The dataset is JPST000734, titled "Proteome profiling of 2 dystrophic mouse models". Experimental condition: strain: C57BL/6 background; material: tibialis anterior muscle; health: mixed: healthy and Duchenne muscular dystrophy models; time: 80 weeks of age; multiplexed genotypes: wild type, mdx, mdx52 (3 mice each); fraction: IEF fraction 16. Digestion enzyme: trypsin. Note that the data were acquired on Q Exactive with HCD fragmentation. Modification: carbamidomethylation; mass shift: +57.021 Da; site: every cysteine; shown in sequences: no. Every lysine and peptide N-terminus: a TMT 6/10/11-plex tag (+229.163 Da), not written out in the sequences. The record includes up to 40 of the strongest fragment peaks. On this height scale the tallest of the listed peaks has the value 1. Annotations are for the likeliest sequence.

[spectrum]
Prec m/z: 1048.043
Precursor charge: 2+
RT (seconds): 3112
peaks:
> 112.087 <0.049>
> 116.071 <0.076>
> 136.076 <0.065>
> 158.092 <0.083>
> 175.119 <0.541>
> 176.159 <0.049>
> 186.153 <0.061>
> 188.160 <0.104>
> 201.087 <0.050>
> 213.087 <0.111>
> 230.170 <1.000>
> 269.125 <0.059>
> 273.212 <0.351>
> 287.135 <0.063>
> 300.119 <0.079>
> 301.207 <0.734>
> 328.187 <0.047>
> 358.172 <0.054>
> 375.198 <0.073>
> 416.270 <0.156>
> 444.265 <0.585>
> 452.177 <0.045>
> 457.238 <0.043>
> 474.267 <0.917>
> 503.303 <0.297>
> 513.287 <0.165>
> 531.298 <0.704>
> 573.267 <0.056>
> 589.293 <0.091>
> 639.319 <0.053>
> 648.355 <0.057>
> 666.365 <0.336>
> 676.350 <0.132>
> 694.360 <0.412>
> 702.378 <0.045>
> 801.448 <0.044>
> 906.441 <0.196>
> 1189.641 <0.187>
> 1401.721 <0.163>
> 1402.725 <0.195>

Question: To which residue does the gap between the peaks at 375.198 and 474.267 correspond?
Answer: It works out to 99.069, which fits valine (V) (residue mass 99.068).

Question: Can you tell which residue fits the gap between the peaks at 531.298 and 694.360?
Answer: That is a gap of 163.062, so it matches tyrosine (Y) (residue mass 163.063).

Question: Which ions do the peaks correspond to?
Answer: imm R-NH3 = 112.09; imm Y = 136.08; y1-NH3+ = 158.09; y1+ = 175.12; internal AE = 201.09; internal PD = 213.09; whole tag = 230.17; a1+ = 273.21; y2-NH3+ = 287.14; internal PDS = 300.12; b1+ = 301.21; internal VID = 328.19; y3-NH3+ = 358.17; y3+ = 375.20; a2+ = 416.27; b2+ = 444.27; y4-NH3+ = 457.24; y4+ = 474.27; a3+ = 503.30; b3-H2O+ = 513.29; b3+ = 531.30; y5+ = 589.29; a4+ = 666.37; b4-H2O+ = 676.35; b4+ = 694.36; y6+ = 702.38; y7+ = 801.45; b6+ = 906.44; y11+ = 1189.64; y13+ = 1401.72; y13+ isotope = 1402.73

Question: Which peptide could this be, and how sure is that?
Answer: AE[+14.0157]SYPDSSTLVIDVAER
Conf.: probable

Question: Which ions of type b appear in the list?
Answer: b1, b2, b3, b4 and b6.